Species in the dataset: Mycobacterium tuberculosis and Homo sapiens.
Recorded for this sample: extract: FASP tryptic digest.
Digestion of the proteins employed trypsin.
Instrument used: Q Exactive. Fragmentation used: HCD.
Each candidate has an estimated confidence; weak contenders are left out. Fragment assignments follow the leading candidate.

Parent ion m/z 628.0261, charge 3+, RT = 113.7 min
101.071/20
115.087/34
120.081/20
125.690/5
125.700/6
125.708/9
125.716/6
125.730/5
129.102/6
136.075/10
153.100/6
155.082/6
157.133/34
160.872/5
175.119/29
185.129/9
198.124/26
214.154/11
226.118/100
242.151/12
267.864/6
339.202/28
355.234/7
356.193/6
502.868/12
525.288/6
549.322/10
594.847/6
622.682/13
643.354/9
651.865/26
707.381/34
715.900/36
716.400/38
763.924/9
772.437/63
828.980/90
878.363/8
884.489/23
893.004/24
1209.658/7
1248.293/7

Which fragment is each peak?
226.12 = b2, 828.98 = y14++, 772.44 = y13++, 716.40 = y12++ isotope, 715.90 = y12++, 707.38 = y12-NH3++, 175.12 = y1, 339.20 = b3, 198.12 = a2, 651.87 = y11++, 893.00 = y15++, 884.49 = y15-NH3++, 120.08 = Imm-F, 101.07 = Imm-Q, 242.15 = internal-QL, 214.15 = internal-QL-CO, 549.32 = y4, 763.92 = y13-NH3++, 643.35 = y11-NH3++, 355.23 = internal-QLL, 594.85 = y10++, 356.19 = internal-LQN

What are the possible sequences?
PQLLQNINGIIEAFRR
Assignment confidence: 0.99

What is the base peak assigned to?
Peak at m/z 226.118, assigned b2: the first 2 residues (PQ), charge 1+.

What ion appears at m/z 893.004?
The peak at m/z 893.004 comes from y15++, that is, the last 15 residues (QLLQNINGIIEAFRR), charge 2+.

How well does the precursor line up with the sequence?
Error in ppm: -1.1 (calculated m/z 628.0268).

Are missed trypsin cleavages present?
The sequence shows 1: after R15.